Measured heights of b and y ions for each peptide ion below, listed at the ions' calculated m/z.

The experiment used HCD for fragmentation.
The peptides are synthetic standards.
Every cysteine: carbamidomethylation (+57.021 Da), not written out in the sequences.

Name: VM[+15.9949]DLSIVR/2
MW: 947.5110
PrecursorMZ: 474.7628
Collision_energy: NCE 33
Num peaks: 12
175.119 463 y1
247.111 130 b2
274.187 71 y2
362.138 138 b3
387.271 93 y3
425.229 17 y7^2
474.303 432 y4
475.222 16 b4
562.254 16 b5
587.388 376 y5
702.414 999 y6
849.450 148 y7

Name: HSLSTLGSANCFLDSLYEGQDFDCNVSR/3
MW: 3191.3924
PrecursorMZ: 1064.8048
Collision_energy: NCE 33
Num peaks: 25
175.119 623 y1
225.098 313 b2
262.151 579 y2
338.182 228 b3
361.219 121 y3
425.214 109 b4
475.262 137 y4
526.262 90 b5
564.759 383 b11^2
635.293 900 y5
639.346 314 b6
696.367 109 b7
750.320 487 y6
783.400 213 b8
854.437 169 b9
897.388 519 y7
968.480 233 b10
1012.415 543 y8
1128.510 419 b11
1140.474 158 y9
1197.495 999 y10
1275.579 254 b12
1326.538 353 y11
1388.663 123 b13
1489.601 474 y12

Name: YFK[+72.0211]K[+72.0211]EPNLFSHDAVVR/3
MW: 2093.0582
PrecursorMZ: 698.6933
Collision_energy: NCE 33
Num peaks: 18
175.119 419 y1
444.293 305 y4
465.743 137 y8^2
511.255 434 b3
559.320 356 y5
579.307 145 y10^2
627.833 999 y11^2
692.354 157 y12^2
696.379 354 y6
783.411 796 y7
792.412 254 y13^2
892.471 385 y14^2
930.479 635 y8
1043.563 274 y9
1051.510 176 b7
1157.606 182 y10
1164.594 394 b8
1254.659 779 y11

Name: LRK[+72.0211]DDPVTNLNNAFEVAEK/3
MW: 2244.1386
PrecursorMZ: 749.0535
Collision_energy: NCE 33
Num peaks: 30
147.113 150 y1
270.192 12 b2
276.155 77 y2
347.193 249 y3
350.685 97 b5^2
399.211 246 b6^2
446.261 197 y4
448.745 83 b7^2
470.309 15 b3
499.269 110 b8^2
556.291 51 b9^2
575.304 151 y5
585.336 127 b4
612.833 122 b10^2
700.362 999 b5
722.372 273 y6
726.876 10 b12^2
762.394 43 b13^2
793.409 186 y7
797.415 235 b6
896.484 448 b7
907.452 224 y8
997.531 108 b8
1021.495 387 y9
1111.574 298 b9
1134.579 105 y10
1224.658 48 b10
1248.622 87 y11
1338.701 18 b11
1349.670 111 y12

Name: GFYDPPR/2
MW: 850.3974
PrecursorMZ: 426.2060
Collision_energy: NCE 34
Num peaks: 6
175.119 347 y1
205.097 52 b2
272.172 40 y2
369.224 999 y3
484.251 34 y4
647.315 48 y5

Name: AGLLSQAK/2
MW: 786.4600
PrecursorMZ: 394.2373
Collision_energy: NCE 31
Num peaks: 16
129.066 183 b2
147.113 231 y1
218.150 167 y2
242.150 330 b3
273.666 31 y5^2
330.208 67 y6^2
346.208 63 y3
355.234 15 b4
358.719 4 y7^2
433.241 859 y4
442.266 11 b5
546.325 999 y5
570.325 16 b6
641.362 7 b7
659.409 230 y6
716.430 368 y7

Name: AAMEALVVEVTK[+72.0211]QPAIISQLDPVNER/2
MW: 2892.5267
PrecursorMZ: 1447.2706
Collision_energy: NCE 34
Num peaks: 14
175.119 123 y1
304.162 43 y2
403.165 57 b4
418.204 38 y3
474.202 120 b5
587.286 173 b6
614.326 999 y5
686.354 188 b7
729.353 50 y6
785.423 98 b8
914.465 87 b9
970.495 54 y8
1057.527 90 y9
1451.785 259 y13

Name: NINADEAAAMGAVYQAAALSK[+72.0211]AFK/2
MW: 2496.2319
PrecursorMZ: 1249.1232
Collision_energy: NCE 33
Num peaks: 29
147.113 137 y1
228.134 712 b2
294.181 257 y2
342.177 482 b3
365.218 331 y3
413.214 252 b4
528.241 151 b5
565.334 513 y4
652.366 999 y5
657.284 141 b6
728.321 254 b7
765.451 635 y6
799.358 239 b8
836.488 605 y7
870.395 237 b9
907.525 583 y8
978.562 561 y9
1001.436 101 b10
1058.457 41 b11
1106.620 290 y10
1129.494 63 b12
1269.684 799 y11
1368.752 431 y12
1439.789 229 y13
1496.811 967 y14
1627.851 554 y15
1698.888 424 y16
1769.925 256 y17
1840.963 120 y18